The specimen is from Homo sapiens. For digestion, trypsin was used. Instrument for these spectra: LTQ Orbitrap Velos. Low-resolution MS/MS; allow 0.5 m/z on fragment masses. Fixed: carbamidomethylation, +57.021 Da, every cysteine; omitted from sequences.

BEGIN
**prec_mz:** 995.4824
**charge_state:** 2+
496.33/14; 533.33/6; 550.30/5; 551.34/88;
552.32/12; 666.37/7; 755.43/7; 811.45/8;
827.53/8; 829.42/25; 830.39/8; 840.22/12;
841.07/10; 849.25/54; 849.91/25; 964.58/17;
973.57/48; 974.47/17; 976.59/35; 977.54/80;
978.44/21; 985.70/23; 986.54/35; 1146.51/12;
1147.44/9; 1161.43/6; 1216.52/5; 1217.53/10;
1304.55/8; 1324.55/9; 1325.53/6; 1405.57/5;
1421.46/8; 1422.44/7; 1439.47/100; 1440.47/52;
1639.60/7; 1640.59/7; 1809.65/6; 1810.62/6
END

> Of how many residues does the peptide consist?
It has 18 residues.

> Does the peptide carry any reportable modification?
Yes, the peptide carries a heavy SILAC label on R11 and a heavy SILAC label on R18.

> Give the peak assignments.
| m/z | ion |
|---|---|
| 551.34 | y5+ |
| 666.37 | y6+ +D |
| 829.42 | y7+ +Y |
| 755.43 | y14++ |
| 849.25 | y16++ +TS |
| 827.53 | b8+ |
| 1161.43 | b11+ +GDR(+6) |
| 1324.55 | b12+ +Y |
| 1439.47 | b13+ +D |
| 1639.60 | b15+ +SL |
| 533.33 | y5-H2O+ |
| 811.45 | y7-H2O+ |
| 973.57 | y8-H2O+ |
| 1146.51 | y10-NH3+ |
| 1216.52 | y11-H2O+ |
| 1217.53 | y11-NH3+ |
| 1304.55 | y12-NH3+ |
| 1405.57 | y13-NH3+ |
| 550.30 | b5-H2O+ |
| 1421.46 | b13-H2O+ |
| 986.54 | precursor-H2O++ |
| 552.32 | y5+ iso1 |
| 830.39 | y7+ iso1 |
| 974.47 | y8-H2O+ iso1 |
| 1147.44 | y10-NH3+ iso1 |
| 1325.53 | b12+ iso1 |
| 1440.47 | b13+ iso1 |
| 1640.59 | b15+ iso1 |

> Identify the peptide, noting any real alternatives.
#1 YETSSTSAGDR(+6)YDSLLGR(+6) | very high

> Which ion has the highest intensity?
mz=1439.47; ion=b13+; description=the first 13 residues (YETSSTSAGDRYD), charge 1+

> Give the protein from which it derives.
Protein phosphatase 1 regulatory subunit 12A (PPP1R12A, O14974), residues 890 to 907.